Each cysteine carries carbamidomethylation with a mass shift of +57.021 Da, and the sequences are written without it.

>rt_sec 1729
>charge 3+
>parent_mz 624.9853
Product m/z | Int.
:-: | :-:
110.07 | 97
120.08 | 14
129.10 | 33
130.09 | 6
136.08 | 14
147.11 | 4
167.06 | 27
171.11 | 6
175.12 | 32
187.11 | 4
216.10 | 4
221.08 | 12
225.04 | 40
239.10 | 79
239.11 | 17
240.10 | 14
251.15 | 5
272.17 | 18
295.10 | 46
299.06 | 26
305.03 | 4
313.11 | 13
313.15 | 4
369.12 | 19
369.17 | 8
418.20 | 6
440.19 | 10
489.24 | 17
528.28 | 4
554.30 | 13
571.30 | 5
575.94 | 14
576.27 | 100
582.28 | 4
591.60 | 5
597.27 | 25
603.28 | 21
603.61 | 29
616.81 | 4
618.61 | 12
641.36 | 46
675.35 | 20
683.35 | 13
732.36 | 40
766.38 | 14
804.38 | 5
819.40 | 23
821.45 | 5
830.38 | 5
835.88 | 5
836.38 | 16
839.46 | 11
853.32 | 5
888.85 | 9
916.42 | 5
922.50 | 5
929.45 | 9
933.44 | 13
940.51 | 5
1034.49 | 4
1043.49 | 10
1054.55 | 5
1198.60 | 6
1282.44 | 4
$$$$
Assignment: KPSQSLPTTNSGVSAQDR (confidence 0.99)
Mods: none; Elemental formula: C76H129N25O30
Fragment matches: 175.12 y1, 418.20 y3, 489.24 y4, 576.27 y5, 675.35 y6, 732.36 y7, 819.40 y8, 933.44 y9, 1034.49 y10, 528.28 b5, 641.36 b6, 839.46 b8, 940.51 b9, 1054.55 b10, 571.30 b11 2+, 1198.60 b12, 916.42 y9-NH3, 821.45 b8-H2O, 922.50 b9-H2O, 313.15 int. PSQ

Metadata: In terms of species, the sample is from Homo sapiens. Conditions of this sample: material: bladder tissue; method: LC-MS/MS, Q Exactive HF. Fragmentation method: HCD.